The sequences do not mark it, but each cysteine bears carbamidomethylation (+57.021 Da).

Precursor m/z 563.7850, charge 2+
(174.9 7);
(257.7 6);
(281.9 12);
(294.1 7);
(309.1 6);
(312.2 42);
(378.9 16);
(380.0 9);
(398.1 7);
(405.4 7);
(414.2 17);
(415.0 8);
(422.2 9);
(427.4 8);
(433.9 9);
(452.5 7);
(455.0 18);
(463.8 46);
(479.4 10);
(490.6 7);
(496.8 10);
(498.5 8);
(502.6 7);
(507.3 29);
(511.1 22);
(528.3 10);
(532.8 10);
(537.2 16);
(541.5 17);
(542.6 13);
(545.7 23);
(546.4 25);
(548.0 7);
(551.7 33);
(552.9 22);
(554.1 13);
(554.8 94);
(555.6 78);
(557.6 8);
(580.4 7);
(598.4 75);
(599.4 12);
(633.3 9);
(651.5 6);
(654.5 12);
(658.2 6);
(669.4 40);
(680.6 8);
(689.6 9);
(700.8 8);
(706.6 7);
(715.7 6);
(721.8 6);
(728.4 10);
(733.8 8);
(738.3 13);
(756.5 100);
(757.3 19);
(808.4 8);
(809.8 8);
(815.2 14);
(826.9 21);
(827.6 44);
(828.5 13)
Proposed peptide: LSVASAGNDHR
Confidence: firm
Modified residues: none
Source protein: Glutamine synthetase (glnA_1, A0A136WDX0)
Organism: Anaerotignum neopropionicum
Stretches of unproven order: L1-S2, H10-R11
Peaks accounted for: {"y2": 312.2, "y7++": 378.9, "y3": 427.4, "y9++": 463.8, "y4": 541.5, "precursor-H2O++": 554.8, "y5-H2O": 580.4, "y5": 598.4, "y5 M+1": 599.4, "y6-H2O": 651.5, "y6": 669.4, "y7": 756.5, "y7 M+1": 757.3, "y8": 827.6, "y8 M+1": 828.5}

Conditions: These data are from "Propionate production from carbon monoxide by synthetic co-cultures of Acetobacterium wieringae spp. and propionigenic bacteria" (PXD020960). Species listed for the study: Acetobacterium wieringae and Anaerotignum neopropionicum DSM 3847. Experimental condition: strain: Acetobacterium wieringae strain JM + Anaerotignum neopropionicum DSM 3847; material: cell pellet; treatment: carbon monoxide with 20 mM acetate; medium: basal medium with 1 mM formate, 0.1 g/L yeast extract, 20 mM acetate, CO/N2/CO2 (50:30:20) headspace; time: day 15; extract: SDS lysate, in-gel trypsin digest; fraction: gel slice 1. Digestion was done with trypsin. Spectra were recorded on LTQ Orbitrap using CID fragmentation. Expect fragment mass errors of up to 0.5 m/z.